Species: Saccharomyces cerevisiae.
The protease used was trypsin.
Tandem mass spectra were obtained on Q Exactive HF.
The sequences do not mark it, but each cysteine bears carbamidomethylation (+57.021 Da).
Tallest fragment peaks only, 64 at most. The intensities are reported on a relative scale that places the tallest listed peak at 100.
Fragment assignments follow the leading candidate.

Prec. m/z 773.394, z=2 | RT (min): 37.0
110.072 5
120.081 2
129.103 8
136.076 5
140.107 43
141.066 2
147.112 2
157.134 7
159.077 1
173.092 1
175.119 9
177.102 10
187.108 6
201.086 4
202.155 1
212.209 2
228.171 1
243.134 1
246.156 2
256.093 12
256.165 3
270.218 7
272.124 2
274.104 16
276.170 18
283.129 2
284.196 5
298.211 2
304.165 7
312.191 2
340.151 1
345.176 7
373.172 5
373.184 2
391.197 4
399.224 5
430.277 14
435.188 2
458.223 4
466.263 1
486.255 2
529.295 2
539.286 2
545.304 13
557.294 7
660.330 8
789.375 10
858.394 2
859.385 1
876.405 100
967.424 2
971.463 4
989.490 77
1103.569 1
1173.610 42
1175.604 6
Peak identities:
- 141.066: b2-H2O+
- 159.077: b2+
- 175.119: y1+
- 228.171: int(K[+56.0262]A-CO)
- 246.156: y2+
- 256.093: b3-H2O+
- 256.165: int(K[+56.0262]A)
- 270.218: int(K[+56.0262]I-CO)
- 274.104: b3+
- 284.196: int(VK[+56.0262])
- 298.211: int(K[+56.0262]I)
- 345.176: a4+
- 373.172: b4+
- 399.224: int(DVK[+56.0262])
- 430.277: y3+
- 486.255: int(SDVK[+56.0262])
- 529.295: a5+
- 539.286: b5-H2O+
- 545.304: y4+
- 557.294: b5+
- 660.330: y5+
- 789.375: y6+
- 858.394: y7-H2O+
- 859.385: y7-NH3+
- 876.405: y7+
- 989.490: y8+
- 1173.610: y9+
Suggested sequence: ASDVK[+56.0262]ISEDDK[+56.0262]AR
Confidence: high
Lower-ranked matches: -
Modified residues: propionylation on K5 and propionylation on K11
Elemental formula: C64H108N18O26
Matched intensity: 69%
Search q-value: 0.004
From protein: Uncharacterized protein YMR295C (YMR295C, Q03559)
Residues: 22-34
Organism: Saccharomyces cerevisiae
Measured neutral mass: 1544.773 Da
Order not shown by the fragments: A1-S2